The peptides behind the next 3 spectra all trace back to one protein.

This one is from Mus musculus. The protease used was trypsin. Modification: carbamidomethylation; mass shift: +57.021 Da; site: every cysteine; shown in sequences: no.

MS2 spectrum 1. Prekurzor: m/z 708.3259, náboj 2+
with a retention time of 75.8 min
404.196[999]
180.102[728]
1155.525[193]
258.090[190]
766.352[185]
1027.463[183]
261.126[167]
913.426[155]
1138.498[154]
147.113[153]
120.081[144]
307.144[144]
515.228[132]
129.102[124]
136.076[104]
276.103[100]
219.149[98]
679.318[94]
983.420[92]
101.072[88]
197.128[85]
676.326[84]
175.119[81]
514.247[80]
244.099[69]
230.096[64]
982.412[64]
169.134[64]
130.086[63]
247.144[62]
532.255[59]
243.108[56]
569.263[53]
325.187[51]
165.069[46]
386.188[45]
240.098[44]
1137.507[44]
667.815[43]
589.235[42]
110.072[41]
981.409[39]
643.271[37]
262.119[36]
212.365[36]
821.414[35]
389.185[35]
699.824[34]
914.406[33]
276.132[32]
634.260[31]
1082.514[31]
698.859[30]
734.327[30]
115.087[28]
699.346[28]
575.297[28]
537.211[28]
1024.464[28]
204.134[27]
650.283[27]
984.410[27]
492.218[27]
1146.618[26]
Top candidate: IM[+15.9949]QNFSFQPCK (99%)
Identified fragments: imm(Q) at 101.072, imm(F) at 120.081, y1-H2O at 129.102, y1-NH3 at 130.086, y1 at 147.113, b2-CH4SO at 197.128, internal PC-CO at 230.096, internal QN at 243.108, internal PC at 258.090, b2 at 261.126, internal NF at 262.119, internal M[+15.9949]Q at 276.103, internal FQ at 276.132, y2 at 307.144, b3-CH4SO at 325.187, y3-H2O at 386.188, b3 at 389.185, y3 at 404.196, y4-H2O at 514.247, y4-NH3 at 515.228, y4 at 532.255, internal M[+15.9949]QNF at 537.211, y9-H2O++ at 569.263, y10-NH3++ at 643.271, prec-CH4SO++ at 676.326, y5 at 679.318, y6 at 766.352, y7 at 913.426, y8 at 1027.463, y9-H2O at 1137.507, y9-NH3 at 1138.498, y9 at 1155.525

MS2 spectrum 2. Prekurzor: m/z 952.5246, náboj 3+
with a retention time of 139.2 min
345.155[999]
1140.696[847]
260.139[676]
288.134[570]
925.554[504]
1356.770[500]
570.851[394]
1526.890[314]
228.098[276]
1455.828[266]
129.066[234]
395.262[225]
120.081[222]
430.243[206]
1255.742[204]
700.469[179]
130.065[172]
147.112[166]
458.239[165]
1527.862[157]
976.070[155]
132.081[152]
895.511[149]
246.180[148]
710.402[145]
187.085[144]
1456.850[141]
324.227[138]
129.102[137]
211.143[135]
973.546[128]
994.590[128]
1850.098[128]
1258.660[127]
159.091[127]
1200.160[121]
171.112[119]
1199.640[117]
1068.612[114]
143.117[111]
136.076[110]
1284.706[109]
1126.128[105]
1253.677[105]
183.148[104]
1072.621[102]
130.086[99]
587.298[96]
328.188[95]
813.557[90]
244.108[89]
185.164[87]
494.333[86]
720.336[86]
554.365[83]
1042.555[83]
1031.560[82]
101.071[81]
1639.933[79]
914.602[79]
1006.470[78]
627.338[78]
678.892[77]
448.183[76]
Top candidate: TWGLFDGQTPLLAVTDPETIKNVLVK (99%)
Identified fragments: imm(Q) at 101.071, imm(F) at 120.081, y1-H2O at 129.102, y1-NH3 at 130.086, internal GL-CO at 143.117, y1 at 147.112, imm(W) at 159.091, internal GL at 171.112, internal PL-CO at 183.148, internal PL at 211.143, internal WG at 244.108, y2 at 246.180, a2 at 260.139, b2 at 288.134, internal PLL at 324.227, b3 at 345.155, internal PLLA at 395.262, a4 at 430.243, internal FDGQ at 448.183, b4 at 458.239, internal PLLAV at 494.333, y10++ at 570.851, b5-H2O at 587.298, y12++ at 678.892, y6 at 700.469, b6 at 720.336, y7 at 813.557, y8 at 914.602, y17++ at 925.554, y18++ at 976.070, b9 at 1006.470, y20++ at 1068.612, y21++ at 1126.128, y10 at 1140.696, y11 at 1255.742, y24++ at 1284.706, y12 at 1356.770, y13 at 1455.828, y14 at 1526.890, y15 at 1639.933, y17 at 1850.098

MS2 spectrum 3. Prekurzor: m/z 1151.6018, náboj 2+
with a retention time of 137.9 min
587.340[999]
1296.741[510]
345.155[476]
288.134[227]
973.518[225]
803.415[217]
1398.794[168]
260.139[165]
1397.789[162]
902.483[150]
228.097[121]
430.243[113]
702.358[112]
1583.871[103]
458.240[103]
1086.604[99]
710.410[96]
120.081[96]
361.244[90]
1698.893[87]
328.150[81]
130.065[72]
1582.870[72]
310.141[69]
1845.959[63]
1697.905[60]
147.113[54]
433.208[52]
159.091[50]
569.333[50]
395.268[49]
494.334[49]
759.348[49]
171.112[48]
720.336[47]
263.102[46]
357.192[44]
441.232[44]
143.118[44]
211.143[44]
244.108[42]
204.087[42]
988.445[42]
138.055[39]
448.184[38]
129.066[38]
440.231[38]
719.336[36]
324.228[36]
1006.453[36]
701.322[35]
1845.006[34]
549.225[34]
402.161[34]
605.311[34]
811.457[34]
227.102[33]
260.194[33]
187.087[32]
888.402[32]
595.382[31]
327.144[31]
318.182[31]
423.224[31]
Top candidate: TWGLFDGQTPLLAVTDPETIK (99%)
Identified fragments: imm(F) at 120.081, internal GL-CO at 143.118, y1 at 147.113, imm(W) at 159.091, internal GL at 171.112, internal PL at 211.143, internal PE at 227.102, internal WG at 244.108, a2 at 260.139, y2 at 260.194, internal FD at 263.102, b2 at 288.134, internal PET-H2O at 310.141, internal GLF at 318.182, internal PLL at 324.228, b3-H2O at 327.144, internal PET at 328.150, b3 at 345.155, internal WGL at 357.192, y3 at 361.244, internal PLLA at 395.268, internal DGQT at 402.161, a4 at 430.243, internal GLFD at 433.208, b4-H2O at 440.231, internal PETI at 441.232, internal FDGQ at 448.184, b4 at 458.240, internal PLLAV at 494.334, y5-H2O at 569.333, y5 at 587.340, internal PLLAVT at 595.382, b5 at 605.311, b6 at 720.336, b7-H2O at 759.348, y7 at 803.415, y8 at 902.483, y9 at 973.518, b9-H2O at 988.445, y10 at 1086.604, y12 at 1296.741, y13 at 1397.789, y13 isotope at 1398.794, y15 at 1582.870, y15 isotope at 1583.871, y16 at 1697.905, y16 isotope at 1698.893

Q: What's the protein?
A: Cytochrome P450 3A11 (Cyp3a11, Q64459).

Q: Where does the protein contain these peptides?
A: TWGLFDGQTPLLAVTDPETIK (71-91), TWGLFDGQTPLLAVTDPETIKNVLVK (71-96), IMQNFSFQPCK (460-470).

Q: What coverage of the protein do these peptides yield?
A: Coverage = 37/504 residues = 7%.